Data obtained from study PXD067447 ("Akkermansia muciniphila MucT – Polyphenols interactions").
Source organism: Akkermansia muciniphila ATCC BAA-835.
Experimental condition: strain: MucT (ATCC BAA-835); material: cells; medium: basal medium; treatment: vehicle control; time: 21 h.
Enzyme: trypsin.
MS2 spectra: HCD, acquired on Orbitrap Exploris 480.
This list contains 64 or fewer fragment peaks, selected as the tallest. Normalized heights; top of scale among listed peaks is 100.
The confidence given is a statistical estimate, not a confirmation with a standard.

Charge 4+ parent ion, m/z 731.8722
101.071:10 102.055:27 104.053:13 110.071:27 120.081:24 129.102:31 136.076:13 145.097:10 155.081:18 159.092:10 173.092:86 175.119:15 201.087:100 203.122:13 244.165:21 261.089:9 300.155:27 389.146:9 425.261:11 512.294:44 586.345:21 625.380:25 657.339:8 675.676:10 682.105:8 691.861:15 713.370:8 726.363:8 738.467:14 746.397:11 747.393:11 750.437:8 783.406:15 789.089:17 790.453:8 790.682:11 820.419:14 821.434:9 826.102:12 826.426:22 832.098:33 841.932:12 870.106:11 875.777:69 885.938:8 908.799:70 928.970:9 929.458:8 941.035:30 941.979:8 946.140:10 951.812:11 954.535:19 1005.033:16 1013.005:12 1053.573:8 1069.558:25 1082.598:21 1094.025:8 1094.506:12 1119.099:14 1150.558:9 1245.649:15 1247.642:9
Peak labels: Imm-Q 101.071, Imm-E 102.055, Imm-M 104.053, Imm-H 110.071, Imm-Y 136.076, a2 173.092, y1 175.119, b2 201.087, internal ME 261.089, b3 300.155, y3 425.261, y4 512.294, y5 625.380, y11++ 691.861, y17+++ 713.370, y6 738.467, y18+++ 746.397, y12-NH3++ 747.393, y19+++ 789.089, y20+++ 832.098, y21+++ 875.777, y22+++ 908.799, y23+++ 951.812, y8 954.535, y16++ 1005.033, y17++ 1069.558, y9 1082.598, b18++ 1094.025, y18++ 1119.099, b19++ 1150.558, y10 1245.649, y20++ 1247.642
Peptide candidates:
* AEVMEQVEKEIQQHYQSELISHIR 99%
Mass error: +3.4 ppm
Share of listed intensity explained: 66%
Bond coverage: 17 of 23
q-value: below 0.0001
Species: Akkermansia muciniphila
Neutral mass: 2923.460 Da
Order taken from the database: K9-Q13, S17-E18, H22-I23